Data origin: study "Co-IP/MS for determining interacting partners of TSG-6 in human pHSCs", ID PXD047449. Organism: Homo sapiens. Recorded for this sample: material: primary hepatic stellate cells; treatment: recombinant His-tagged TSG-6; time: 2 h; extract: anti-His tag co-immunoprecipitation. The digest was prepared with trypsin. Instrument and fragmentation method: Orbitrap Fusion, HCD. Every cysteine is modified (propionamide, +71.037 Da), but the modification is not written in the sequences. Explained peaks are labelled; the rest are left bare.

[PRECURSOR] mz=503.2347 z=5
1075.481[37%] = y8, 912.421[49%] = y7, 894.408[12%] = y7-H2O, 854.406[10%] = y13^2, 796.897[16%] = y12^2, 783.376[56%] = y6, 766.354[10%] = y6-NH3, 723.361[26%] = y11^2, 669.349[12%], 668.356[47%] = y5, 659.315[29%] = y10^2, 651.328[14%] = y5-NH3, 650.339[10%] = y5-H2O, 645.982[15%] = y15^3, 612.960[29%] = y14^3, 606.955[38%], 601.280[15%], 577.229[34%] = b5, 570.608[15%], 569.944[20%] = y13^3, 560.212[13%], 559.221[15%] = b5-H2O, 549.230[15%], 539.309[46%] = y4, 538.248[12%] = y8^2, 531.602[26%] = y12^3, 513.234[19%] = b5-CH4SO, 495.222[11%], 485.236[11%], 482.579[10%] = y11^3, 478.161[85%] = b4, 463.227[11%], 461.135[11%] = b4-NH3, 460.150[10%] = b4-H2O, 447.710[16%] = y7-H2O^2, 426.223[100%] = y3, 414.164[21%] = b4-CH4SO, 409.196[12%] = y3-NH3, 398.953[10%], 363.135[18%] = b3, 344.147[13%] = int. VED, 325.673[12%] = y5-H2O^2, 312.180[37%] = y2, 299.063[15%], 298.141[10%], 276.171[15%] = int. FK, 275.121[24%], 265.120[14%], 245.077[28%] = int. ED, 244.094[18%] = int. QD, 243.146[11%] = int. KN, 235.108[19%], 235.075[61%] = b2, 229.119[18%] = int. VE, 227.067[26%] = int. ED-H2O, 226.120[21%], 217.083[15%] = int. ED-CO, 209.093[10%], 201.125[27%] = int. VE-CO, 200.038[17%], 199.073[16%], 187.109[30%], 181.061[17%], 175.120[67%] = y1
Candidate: SM(+15.99)QDVVEDFKNKYEDEINHR, almost certain, 99%
Mods: oxidation on M2 | Monoisotopic mass: 2511.1336 Da | Explained intensity: 77% | Backbone bonds with an ion: 17 of 19 | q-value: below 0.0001 | Organism: Homo sapiens | Measured neutral mass: 2511.137 Da | Residues the ladder does not order: S1-M2, N11-K12